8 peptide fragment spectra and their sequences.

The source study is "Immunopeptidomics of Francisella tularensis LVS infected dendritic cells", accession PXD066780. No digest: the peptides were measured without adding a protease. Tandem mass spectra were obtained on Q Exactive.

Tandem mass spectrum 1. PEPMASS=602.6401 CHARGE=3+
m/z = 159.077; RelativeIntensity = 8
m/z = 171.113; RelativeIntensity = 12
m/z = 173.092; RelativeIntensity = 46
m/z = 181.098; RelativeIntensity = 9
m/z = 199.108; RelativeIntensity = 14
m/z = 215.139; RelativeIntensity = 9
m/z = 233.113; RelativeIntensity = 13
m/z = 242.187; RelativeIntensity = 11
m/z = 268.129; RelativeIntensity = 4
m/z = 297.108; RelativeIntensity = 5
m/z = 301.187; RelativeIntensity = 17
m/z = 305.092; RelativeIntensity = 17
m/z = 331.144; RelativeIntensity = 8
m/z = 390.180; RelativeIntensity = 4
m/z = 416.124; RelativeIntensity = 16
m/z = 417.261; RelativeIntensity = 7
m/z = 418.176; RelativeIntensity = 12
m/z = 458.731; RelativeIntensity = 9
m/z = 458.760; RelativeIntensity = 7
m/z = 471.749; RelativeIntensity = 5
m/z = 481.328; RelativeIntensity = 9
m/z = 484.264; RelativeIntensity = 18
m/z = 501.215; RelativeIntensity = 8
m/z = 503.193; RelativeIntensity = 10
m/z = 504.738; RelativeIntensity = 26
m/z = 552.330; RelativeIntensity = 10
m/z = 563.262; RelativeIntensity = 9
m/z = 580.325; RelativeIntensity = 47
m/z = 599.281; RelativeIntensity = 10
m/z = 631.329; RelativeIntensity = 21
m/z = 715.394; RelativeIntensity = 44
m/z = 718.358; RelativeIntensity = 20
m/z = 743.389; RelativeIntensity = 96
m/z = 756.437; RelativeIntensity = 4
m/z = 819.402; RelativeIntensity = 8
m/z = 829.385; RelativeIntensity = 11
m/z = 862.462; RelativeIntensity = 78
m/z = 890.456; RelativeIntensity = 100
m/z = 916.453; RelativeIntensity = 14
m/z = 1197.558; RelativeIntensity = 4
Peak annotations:
* 631.329 = y6
* 718.358 = y7
* 819.402 = y8
* 916.453 = y9
* 458.731 = y9++
* 417.261 = b3
* 580.325 = b4
* 743.389 = b5
* 890.456 = b6
* 552.330 = a4
* 715.394 = a5
* 862.462 = a6
* 171.113 = internal PT-CO
* 181.098 = internal PT-H2O
* 199.108 = internal PT
* 242.187 = internal IK
* 331.144 = internal GC[+57.0215]I
Shortlist:
1) RFIYYFPTSGGC[+57.0215]IKP	0.99
Bond coverage: 7 of 14; From protein: C-C motif chemokine 6 (Ccl6, P27784); Order taken from the database: R1-I3, G10-P15

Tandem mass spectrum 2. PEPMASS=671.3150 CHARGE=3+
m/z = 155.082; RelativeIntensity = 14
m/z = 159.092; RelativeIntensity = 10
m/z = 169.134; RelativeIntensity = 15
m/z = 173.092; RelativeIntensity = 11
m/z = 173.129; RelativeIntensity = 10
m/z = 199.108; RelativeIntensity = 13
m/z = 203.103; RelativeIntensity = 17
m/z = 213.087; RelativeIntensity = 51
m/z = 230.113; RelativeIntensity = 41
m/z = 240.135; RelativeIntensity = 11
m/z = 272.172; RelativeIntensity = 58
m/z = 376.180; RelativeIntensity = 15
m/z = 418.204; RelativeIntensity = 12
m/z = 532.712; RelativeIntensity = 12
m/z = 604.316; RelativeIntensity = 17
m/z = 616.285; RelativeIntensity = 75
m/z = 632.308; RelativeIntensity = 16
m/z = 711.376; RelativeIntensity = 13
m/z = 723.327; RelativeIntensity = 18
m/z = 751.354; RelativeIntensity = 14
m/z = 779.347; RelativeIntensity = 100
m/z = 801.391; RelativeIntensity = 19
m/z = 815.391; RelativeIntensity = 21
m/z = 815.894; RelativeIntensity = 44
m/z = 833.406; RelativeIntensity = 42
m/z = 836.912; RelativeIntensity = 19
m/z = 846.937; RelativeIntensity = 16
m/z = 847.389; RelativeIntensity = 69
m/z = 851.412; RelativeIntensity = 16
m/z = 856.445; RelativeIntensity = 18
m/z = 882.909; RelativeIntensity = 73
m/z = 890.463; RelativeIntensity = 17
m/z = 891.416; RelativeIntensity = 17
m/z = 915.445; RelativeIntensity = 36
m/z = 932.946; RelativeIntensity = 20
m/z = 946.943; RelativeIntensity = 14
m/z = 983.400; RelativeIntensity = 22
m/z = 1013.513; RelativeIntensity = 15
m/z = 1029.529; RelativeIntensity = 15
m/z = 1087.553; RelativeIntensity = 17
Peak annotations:
* 833.406 = y7
* 1029.529 = y9
* 616.285 = b5
* 779.347 = b6
* 983.400 = b8
* 847.389 = b14++
* 882.909 = b15++
* 946.943 = b16++
* 230.113 = y2-H2O
* 815.391 = y7-H2O
* 915.445 = y8-NH3
* 751.354 = a6
* 155.082 = internal GP
* 711.376 = internal PVTRQE
* 159.092 = imm W
Shortlist:
1) DRSAWYM[+15.9949]GPVTRQEAQT	0.90
Bond coverage: 7 of 16; From protein: Crk-like protein (Crkl, P47941); Order taken from the database: D1-W5, M7-G8, P9-V10, T11-E14

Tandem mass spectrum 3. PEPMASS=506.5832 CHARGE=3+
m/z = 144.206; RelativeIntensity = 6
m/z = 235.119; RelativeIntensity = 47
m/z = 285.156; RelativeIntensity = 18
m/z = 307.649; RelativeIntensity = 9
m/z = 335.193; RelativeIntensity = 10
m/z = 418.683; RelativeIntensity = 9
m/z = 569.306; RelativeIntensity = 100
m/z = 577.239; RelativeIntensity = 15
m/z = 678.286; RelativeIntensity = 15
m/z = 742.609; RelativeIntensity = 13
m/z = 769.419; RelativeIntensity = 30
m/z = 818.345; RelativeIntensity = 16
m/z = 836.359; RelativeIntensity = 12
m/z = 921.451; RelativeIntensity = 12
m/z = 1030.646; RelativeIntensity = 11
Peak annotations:
* 335.193 = y3
* 569.306 = y5
* 285.156 = y5++
* 769.419 = y7
* 577.239 = b5
* 678.286 = b6
* 836.359 = b8
* 418.683 = b8++
* 818.345 = b8-H2O
* 235.119 = internal PH
Shortlist:
1) DARSM[+15.9949]TASLPHSTK	0.90
Bond coverage: 6 of 13; From protein: Macrophage scavenger receptor types I and II (Msr1, P30204); Order taken from the database: D1-M5, P10-H11, S12-K14

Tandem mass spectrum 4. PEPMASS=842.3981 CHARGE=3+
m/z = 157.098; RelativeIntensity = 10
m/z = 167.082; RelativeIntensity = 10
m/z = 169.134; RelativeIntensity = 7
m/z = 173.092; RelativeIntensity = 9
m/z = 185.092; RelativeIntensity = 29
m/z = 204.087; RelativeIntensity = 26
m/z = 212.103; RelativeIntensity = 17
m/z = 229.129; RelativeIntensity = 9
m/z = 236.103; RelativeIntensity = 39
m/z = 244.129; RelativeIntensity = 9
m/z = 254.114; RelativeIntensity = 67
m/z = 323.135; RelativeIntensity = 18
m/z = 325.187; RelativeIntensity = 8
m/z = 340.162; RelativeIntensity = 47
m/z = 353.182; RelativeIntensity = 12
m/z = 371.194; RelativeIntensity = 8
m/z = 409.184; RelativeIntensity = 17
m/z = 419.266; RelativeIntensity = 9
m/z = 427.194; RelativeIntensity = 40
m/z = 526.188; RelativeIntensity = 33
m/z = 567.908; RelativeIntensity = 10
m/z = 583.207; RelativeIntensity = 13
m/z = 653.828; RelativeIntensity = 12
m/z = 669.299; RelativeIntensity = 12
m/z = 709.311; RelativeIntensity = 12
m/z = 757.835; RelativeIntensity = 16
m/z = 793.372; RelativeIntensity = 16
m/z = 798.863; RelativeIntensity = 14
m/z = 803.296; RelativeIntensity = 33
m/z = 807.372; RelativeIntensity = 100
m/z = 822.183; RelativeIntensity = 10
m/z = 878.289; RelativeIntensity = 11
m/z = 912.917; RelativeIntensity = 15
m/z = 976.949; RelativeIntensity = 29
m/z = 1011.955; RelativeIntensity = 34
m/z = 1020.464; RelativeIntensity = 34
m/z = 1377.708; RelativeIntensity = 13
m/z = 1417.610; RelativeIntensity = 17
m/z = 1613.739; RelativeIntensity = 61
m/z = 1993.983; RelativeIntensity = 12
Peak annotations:
* 526.188 = b5
* 583.207 = b6
* 803.296 = b8
* 1417.610 = b13
* 709.311 = b13++
* 757.835 = b14++
* 1613.739 = b15
* 807.372 = b15++
* 912.917 = b17++
* 976.949 = b18++
* 1020.464 = b19++
* 371.194 = y4-H2O
* 798.863 = b15-NH3++
* 1011.955 = b19-NH3++
* 157.098 = internal SP-CO
* 167.082 = internal SP-H2O
* 185.092 = internal SP
* 212.103 = internal NP
* 340.162 = internal QNP
* 427.194 = internal PNQS
Shortlist:
1) TDDGHGGYKPFQNPVPNQSPSSVP	0.90
Bond coverage: 9 of 23; From protein: Interleukin-4 receptor subunit alpha (Il4r, P16382); Order taken from the database: T1-H5, G7-Y8, K9-N13, P16-N17, P20-P24

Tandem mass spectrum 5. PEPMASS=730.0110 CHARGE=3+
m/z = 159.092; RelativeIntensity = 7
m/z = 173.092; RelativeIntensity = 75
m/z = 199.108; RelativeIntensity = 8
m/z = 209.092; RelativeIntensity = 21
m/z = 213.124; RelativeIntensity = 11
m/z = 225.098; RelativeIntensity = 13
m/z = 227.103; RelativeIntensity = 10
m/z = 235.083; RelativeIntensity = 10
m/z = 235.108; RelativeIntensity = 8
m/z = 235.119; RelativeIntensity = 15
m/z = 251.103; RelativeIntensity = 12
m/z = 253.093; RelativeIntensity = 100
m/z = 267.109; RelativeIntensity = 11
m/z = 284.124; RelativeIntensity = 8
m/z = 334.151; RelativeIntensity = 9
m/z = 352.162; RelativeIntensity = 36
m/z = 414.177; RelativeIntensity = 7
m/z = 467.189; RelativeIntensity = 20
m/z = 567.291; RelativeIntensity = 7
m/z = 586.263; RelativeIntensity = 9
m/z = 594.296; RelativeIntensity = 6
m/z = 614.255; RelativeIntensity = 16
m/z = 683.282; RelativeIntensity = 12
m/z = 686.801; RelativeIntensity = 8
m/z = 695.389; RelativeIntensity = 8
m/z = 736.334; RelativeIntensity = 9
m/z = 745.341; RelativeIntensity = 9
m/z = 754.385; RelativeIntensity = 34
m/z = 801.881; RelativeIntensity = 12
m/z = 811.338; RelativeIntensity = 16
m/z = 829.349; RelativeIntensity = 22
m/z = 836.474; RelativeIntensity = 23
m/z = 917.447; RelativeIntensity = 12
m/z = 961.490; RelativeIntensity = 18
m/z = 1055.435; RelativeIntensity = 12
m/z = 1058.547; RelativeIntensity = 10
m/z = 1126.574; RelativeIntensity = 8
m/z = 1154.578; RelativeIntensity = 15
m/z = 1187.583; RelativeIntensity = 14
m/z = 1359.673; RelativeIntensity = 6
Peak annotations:
* 173.092 = y2
* 586.263 = y5
* 567.291 = y10++
* 1359.673 = y12
* 253.093 = b2
* 352.162 = b3
* 467.189 = b4
* 614.255 = b5
* 829.349 = b7
* 1055.435 = b9
* 745.341 = b13++
* 801.881 = b14++
* 284.124 = y3-H2O
* 235.083 = b2-H2O
* 334.151 = b3-H2O
* 683.282 = b6-H2O
* 811.338 = b7-H2O
* 686.801 = b12-H2O++
* 736.334 = b13-H2O++
* 225.098 = a2
* 199.108 = internal PE-CO
* 209.092 = internal PE-H2O
* 227.103 = internal PE
* 235.108 = internal FS
* 235.119 = internal PH
* 267.109 = internal HE
* 414.177 = internal FHE
* 695.389 = internal PHTVLF
Shortlist:
1) DHVDFSQPEPHTVLFHEPG	0.99
Bond coverage: 9 of 18; From protein: Semaphorin-7A (Sema7a, Q9QUR8); Order taken from the database: D1-H2, S6-Q7, P8-E9, P10-V13, F15-E17, P18-G19

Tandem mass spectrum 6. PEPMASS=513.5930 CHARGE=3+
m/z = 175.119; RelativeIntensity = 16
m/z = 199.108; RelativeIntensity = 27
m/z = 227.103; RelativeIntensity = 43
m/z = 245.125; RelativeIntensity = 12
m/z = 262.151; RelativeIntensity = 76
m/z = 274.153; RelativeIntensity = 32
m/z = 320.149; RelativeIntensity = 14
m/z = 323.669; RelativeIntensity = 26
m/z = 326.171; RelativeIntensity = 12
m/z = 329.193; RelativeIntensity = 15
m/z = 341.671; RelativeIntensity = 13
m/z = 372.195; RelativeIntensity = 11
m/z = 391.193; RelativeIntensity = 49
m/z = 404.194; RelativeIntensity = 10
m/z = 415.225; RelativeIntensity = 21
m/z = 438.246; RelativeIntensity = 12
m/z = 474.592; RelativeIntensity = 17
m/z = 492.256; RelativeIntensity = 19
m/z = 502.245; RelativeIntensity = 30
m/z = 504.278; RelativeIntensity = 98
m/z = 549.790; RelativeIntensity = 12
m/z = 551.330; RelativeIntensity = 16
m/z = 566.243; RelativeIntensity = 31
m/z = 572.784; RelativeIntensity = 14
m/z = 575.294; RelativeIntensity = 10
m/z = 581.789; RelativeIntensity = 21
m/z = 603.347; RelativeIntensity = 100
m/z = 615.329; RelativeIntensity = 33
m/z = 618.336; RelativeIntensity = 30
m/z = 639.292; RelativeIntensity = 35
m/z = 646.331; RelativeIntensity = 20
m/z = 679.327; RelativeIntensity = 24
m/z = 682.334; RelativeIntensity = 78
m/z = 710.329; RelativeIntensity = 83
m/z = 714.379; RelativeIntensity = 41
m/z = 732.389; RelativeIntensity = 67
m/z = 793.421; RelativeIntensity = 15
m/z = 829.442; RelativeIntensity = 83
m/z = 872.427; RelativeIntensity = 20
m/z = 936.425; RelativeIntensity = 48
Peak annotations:
* 175.119 = y1
* 262.151 = y2
* 391.193 = y3
* 504.278 = y4
* 603.347 = y5
* 732.389 = y6
* 829.442 = y7
* 415.225 = y7++
* 329.193 = b3
* 492.256 = b4
* 639.292 = b5
* 320.149 = b5++
* 710.329 = b6
* 404.194 = b7++
* 936.425 = b8
* 245.125 = y2-NH3
* 714.379 = y6-H2O
* 575.294 = b5-CH4SO
* 646.331 = b6-CH4SO
* 872.427 = b8-CH4SO
* 682.334 = a6
* 199.108 = internal PE-CO
* 227.103 = internal PE
* 326.171 = internal PEV
Shortlist:
1) TARYM[+15.9949]APEVLESR	0.99
Bond coverage: 10 of 12; From protein: TGF-beta receptor type-2 (Tgfbr2, Q62312); Order taken from the database: T1-R3

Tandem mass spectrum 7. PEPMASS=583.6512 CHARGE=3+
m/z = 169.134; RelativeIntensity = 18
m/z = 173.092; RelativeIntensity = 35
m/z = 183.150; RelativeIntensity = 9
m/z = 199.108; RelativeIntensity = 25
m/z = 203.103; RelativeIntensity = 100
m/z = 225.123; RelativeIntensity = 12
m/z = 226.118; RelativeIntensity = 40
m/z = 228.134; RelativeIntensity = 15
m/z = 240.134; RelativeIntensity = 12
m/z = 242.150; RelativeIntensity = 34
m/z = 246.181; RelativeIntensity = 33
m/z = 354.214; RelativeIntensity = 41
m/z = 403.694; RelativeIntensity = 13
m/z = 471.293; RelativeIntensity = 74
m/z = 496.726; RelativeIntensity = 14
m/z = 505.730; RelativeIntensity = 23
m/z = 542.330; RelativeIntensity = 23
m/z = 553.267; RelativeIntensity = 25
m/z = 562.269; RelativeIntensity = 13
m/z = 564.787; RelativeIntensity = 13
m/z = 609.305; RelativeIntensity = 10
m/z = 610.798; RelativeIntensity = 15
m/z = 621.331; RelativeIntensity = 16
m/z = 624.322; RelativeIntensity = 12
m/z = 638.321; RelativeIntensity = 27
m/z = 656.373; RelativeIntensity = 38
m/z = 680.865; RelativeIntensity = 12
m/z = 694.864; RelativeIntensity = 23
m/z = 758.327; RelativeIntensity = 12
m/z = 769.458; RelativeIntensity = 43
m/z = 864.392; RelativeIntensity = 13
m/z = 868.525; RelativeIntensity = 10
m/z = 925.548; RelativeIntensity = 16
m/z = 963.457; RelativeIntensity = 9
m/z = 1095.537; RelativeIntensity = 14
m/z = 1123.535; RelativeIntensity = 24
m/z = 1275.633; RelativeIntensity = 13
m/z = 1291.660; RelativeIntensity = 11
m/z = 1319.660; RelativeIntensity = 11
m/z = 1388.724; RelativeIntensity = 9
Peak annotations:
* 246.181 = y2
* 471.293 = y4
* 542.330 = y5
* 656.373 = y6
* 769.458 = y7
* 868.525 = y8
* 925.548 = y9
* 680.865 = y13++
* 242.150 = b2
* 609.305 = b5
* 225.123 = b2-NH3
* 864.392 = b8-NH3
* 963.457 = b9-NH3
* 354.214 = internal PQK
Shortlist:
1) LQFGYNTGVINAPQKV	0.99
Bond coverage: 10 of 15; From protein: Solute carrier family 2, facilitated glucose transporter member 1 (Slc2a1, P17809); Order taken from the database: L1-Q2, G4-Y5, N6-T7, P13-Q14, K15-V16

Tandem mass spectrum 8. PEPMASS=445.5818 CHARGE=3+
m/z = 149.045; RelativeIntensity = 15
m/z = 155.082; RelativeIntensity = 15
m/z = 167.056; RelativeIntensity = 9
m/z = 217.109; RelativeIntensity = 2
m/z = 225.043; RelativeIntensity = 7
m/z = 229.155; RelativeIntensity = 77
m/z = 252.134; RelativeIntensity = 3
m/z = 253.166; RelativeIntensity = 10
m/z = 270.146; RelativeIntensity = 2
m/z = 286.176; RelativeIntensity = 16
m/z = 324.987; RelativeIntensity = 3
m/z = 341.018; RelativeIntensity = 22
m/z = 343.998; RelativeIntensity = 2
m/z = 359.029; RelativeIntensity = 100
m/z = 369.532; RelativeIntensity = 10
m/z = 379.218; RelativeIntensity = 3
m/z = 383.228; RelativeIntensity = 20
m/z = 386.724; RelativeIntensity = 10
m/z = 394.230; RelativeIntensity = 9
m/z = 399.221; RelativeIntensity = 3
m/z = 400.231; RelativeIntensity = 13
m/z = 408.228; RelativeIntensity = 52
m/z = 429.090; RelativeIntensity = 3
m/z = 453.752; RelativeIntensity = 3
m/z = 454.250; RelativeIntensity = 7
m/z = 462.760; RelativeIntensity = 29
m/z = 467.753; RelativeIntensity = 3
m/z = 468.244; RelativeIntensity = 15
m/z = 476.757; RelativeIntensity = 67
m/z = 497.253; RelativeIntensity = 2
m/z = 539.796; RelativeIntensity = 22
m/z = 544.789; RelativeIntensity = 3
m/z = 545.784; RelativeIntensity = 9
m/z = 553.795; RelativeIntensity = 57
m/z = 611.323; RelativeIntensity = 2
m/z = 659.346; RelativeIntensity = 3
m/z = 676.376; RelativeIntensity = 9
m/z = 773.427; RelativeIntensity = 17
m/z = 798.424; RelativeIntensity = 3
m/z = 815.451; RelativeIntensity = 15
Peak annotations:
* 229.155 = y2
* 286.176 = y3
* 383.228 = y4
* 611.323 = y12++
* 659.346 = b7
* 815.451 = b8
* 408.228 = b8++
* 476.757 = b9++
* 553.795 = b11++
* 253.166 = b2-NH3
* 798.424 = b8-NH3
* 399.221 = b8-H2O++
* 467.753 = b9-H2O++
* 468.244 = b9-NH3++
* 544.789 = b11-H2O++
* 155.082 = internal PG
* 252.134 = internal PGP
Shortlist:
1) LRSGGTSRHPGPL	0.99
Bond coverage: 6 of 12; Order taken from the database: R2-S7, P12-L13